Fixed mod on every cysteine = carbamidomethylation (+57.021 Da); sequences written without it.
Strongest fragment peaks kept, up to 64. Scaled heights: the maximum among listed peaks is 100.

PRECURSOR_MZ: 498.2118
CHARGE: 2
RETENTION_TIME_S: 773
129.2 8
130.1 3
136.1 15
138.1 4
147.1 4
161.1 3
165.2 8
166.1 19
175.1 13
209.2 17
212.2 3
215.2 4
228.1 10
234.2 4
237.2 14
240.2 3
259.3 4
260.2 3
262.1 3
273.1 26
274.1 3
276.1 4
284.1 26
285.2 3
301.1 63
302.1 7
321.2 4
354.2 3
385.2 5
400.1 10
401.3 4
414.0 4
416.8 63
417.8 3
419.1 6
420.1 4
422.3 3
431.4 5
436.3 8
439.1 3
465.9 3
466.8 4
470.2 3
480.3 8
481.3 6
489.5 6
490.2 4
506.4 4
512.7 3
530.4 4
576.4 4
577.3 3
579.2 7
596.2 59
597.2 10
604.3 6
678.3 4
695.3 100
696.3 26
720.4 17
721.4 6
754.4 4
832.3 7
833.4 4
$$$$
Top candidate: YHVCCTR
Posterior probability: 0.99
Could also be: none in contention
Molecular formula: C40H62N14O12S2 | Calculated mass: 994.4113 Da | Bonds covered: 6 of 6 | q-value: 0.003 | From protein: Bifunctional UDP-N-acetylglucosamine 2-epimerase/N-acetylmannosamine kinase (GNE, Q9Y223) | Measured neutral mass: 994.409 Da | Order taken from the database: none
Fragment assignments: {"y5": 695.3, "y6 2+": 416.8, "b2": 301.1, "y4": 596.2, "a2": 273.1, "b2-NH3": 284.1, "y5 13C": 696.3, "b5": 720.4, "y1": 175.1, "y4 13C": 597.2, "b3": 400.1, "y3": 436.3, "y4-NH3": 579.2, "y6": 832.3, "b5 13C": 721.4, "y2": 276.1, "y5-NH3": 678.3, "b3 13C": 401.3, "y6 13C": 833.4}

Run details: Biological source: Homo sapiens. Conditions of this sample: run type: fraction series; strain: HCCLM3; material: cultured cells; health: hepatocellular carcinoma; medium: DMEM with 10% fetal bovine serum; extract: whole-cell lysate tryptic peptides, high-pH reversed-phase fractionated; fraction: 2. Proteolysis: trypsin. Acquired on Q Exactive HF with HCD. Fragment m/z values are accurate only to about 0.5.